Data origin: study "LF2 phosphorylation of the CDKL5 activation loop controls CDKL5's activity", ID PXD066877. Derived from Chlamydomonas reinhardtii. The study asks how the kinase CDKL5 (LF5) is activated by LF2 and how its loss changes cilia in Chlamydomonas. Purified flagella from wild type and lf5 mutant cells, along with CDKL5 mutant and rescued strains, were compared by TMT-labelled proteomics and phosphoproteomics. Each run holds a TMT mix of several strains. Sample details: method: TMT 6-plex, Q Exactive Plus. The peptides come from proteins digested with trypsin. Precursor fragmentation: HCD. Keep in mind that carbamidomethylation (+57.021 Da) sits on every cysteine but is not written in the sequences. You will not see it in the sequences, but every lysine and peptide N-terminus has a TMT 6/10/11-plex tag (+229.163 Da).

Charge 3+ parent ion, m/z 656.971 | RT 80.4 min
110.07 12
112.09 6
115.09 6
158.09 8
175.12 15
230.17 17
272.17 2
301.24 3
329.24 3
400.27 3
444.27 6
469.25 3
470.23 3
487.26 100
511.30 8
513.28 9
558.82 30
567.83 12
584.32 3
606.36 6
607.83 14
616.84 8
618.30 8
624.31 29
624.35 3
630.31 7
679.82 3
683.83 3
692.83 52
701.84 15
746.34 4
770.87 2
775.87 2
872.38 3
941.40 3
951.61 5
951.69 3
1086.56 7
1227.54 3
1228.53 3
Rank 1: VDS[+79.9663]AREQQGSDPSAGR
Posterior probability: 90%
Lower-ranked matches: none in contention
PTMs: phosphorylation on S3
Theoretical neutral mass: 1967.8901 Da
From protein: Protein kinase domain-containing protein (CHLRE_01g046052v5, A0A2K3E7Q9)
Protein positions: 268-283
Taxon: Chlamydomonas reinhardtii
Observed mass: 1967.891 Da
Annotated peaks:
110.07 12 none
112.09 6 imm R-17
115.09 6 none
158.09 8 y1-17
175.12 15 y1
230.17 17 whole tag
272.17 2 none
301.24 3 a1
329.24 3 b1
400.27 3 none
444.27 6 b2
469.25 3 y5-18
470.23 3 y5-17
487.26 100 y5
511.30 8 none
513.28 9 b3-98
558.82 30 none
567.83 12 none
584.32 3 b4-98
606.36 6 none
607.83 14 none
616.84 8 none
618.30 8 none
624.31 29 p-98^3+
624.35 3 none
630.31 7 none
679.82 3 y13^2+
683.83 3 none
692.83 52 b11-98^2+
701.84 15 none
746.34 4 y8
770.87 2 none
775.87 2 none
872.38 3 none
941.40 3 none
951.61 5 none
951.69 3 none
1086.56 7 none
1227.54 3 none
1228.53 3 none